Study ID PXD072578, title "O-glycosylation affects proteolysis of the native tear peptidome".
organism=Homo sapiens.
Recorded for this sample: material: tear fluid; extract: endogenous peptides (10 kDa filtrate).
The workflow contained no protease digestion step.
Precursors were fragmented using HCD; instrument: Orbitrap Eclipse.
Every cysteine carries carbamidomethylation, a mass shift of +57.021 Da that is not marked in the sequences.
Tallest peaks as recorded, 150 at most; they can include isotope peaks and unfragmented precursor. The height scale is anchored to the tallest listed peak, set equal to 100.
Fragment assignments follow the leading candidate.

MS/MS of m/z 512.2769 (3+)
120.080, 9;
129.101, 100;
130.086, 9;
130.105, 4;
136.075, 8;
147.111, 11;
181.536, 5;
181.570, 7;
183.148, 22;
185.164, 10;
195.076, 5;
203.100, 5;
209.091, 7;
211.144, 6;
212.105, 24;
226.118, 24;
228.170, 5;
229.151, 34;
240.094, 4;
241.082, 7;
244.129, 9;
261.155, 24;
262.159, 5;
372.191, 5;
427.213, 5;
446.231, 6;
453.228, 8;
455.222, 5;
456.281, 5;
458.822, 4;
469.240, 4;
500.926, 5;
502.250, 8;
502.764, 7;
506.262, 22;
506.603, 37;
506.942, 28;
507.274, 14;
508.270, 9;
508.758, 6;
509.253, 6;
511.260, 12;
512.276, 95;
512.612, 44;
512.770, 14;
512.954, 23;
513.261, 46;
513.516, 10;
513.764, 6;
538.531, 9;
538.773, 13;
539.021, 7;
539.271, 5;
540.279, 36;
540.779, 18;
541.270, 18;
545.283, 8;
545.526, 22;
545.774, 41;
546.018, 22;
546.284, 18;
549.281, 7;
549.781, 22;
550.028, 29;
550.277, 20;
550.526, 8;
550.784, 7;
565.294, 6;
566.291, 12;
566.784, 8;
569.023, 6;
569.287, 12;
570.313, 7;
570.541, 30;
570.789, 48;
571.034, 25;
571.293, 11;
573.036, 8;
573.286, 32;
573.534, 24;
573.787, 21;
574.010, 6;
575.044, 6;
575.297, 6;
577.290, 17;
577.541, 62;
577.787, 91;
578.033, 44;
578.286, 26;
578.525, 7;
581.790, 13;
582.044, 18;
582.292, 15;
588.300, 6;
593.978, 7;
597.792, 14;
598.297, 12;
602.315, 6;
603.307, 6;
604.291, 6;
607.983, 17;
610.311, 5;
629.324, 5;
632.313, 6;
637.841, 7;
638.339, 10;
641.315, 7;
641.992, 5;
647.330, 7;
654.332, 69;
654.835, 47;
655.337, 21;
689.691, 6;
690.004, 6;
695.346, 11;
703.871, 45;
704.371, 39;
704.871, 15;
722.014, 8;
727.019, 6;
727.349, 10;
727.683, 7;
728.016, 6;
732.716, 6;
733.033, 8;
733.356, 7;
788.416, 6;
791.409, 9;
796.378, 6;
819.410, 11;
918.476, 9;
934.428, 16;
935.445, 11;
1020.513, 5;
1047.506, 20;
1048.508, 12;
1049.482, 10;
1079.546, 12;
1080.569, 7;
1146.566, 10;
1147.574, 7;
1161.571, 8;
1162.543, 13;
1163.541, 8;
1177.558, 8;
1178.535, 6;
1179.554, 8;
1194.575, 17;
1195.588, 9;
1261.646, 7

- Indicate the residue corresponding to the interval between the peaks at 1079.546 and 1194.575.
  Taking the difference yields 115.029, in agreement with aspartate (D), residue mass 115.027.

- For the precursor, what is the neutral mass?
  1533.809 Da, from (m/z − 1.00728) × 3.

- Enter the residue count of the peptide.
  The peptide is 13 residues long.

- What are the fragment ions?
  * 147.111 = y1 +K
* 261.155 = y2 +N
* 632.313 = y5 +EIE
* 788.416 = y6 +R
* 1079.546 = y9 +SGF
* 540.279 = y9^2+
* 1194.575 = y10 +D
* 597.792 = y10^2+
* 654.332 = y11^2+ +L
* 703.871 = y12^2+ +V
* 228.170 = b2 +KV
* 456.281 = b4 +LD
* 637.841 = b11^2+
* 129.101 = y1-H2O
* 130.086 = y1-NH3
* 244.129 = y2-NH3
* 372.191 = y3-H2O
* 918.476 = y7-NH3
* 1177.558 = y10-NH3
* 695.346 = y12-NH3^2+
* 211.144 = b2-NH3
* 508.270 = b9-NH3^2+
* 629.324 = b11-NH3^2+
* 506.603 = p-NH3^3+
* 512.276 = p^3+
* 120.080 = immonium F
* 130.105 = y1-H2O iso1
* 262.159 = y2 iso1
* 506.942 = p-NH3^3+ iso1
* 507.274 = p-NH3^3+ iso2
* 512.612 = p^3+ iso1
* 540.779 = y9^2+ iso1
* 598.297 = y10^2+ iso1
* 638.339 = b11^2+ iso1
* 654.835 = y11^2+ iso1
* 655.337 = y11^2+ iso2
* 704.371 = y12^2+ iso1
* 704.871 = y12^2+ iso2
* 1195.588 = y10 iso1

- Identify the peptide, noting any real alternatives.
  KVLDSGFREIENK (99%)